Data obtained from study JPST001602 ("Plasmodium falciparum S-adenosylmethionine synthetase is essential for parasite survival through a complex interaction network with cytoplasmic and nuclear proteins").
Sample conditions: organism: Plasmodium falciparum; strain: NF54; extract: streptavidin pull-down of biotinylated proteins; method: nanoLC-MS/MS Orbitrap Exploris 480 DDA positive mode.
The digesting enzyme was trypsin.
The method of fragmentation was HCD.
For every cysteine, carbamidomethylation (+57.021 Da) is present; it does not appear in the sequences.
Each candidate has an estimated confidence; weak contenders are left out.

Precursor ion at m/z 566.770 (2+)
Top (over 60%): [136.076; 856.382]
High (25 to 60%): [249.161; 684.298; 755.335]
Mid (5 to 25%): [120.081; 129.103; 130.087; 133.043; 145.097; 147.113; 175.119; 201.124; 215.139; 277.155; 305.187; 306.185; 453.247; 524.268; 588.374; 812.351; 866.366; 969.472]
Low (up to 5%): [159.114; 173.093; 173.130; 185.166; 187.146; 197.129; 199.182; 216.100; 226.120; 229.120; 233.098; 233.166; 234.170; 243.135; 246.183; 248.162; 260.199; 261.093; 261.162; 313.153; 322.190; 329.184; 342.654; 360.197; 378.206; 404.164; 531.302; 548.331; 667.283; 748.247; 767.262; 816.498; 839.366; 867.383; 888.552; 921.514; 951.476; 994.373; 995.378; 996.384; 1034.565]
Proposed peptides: {"YLTACAMFR": "99%"}
Modified residues: only the fixed ones
Molecular formula: C50H77N13O13S2
Calculated mass: 1131.5205 Da
Intensity explained: 71%
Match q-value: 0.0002
Measured neutral mass: 1131.525 Da
Stretches of unproven order: A6-M7
Annotated peaks: 175.119: y1; 322.190: y2; 524.268: y4; 684.298: y5; 342.654: y5^2+; 755.335: y6; 856.382: y7; 969.472: y8; 277.155: b2; 378.206: b3; 839.366: y7-NH3; 360.197: b3-H2O; 249.161: a2; 145.097: int TA-CO; 173.093: int TA; 187.146: int LT-CO; 197.129: int LT-H2O; 215.139: int LT; 404.164: int TACA; 120.081: F immonium; 133.043: C(cam) immonium; 136.076: Y immonium